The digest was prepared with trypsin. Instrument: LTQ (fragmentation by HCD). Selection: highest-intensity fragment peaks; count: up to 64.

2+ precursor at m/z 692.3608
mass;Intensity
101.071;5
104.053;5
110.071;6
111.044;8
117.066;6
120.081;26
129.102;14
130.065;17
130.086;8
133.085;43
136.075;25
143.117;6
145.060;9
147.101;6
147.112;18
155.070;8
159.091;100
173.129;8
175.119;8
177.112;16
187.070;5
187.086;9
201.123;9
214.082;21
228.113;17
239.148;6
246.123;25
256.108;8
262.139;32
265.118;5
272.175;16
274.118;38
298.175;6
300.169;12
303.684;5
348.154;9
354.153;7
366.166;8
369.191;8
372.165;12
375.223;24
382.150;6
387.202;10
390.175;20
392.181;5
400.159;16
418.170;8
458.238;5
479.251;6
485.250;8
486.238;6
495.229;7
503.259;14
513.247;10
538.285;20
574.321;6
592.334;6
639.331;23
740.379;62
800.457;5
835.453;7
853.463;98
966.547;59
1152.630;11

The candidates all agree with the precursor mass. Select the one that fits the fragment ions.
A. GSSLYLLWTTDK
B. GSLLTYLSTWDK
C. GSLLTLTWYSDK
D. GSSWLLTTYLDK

D, that is, GSSWLLTTYLDK.

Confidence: 99%
Annotated peaks:
imm(W)	159.09
y7	853.46
y6	740.38
y8	966.55
SW internal	274.12
y2	262.14
SW-CO internal	246.12
imm(Y)	136.08
y3	375.22
y5	639.33
b3-H2O	214.08
a4	390.18
y4	538.29
y1	147.11
WL-CO internal	272.18
b4-H2O	400.16
y1-H2O	129.10
WL internal	300.17
y9	1152.63
b5-H2O	513.25
SWL internal	387.20
TTY-H2O internal	348.15
b2	145.06
b4	418.17
y1-NH3	130.09
SW-H2O internal	256.11
TTY internal	366.17
SWL-H2O internal	369.19
y7-H2O	835.45
LTTY internal	479.25
a2	117.07
TY internal	265.12
YLD internal	392.18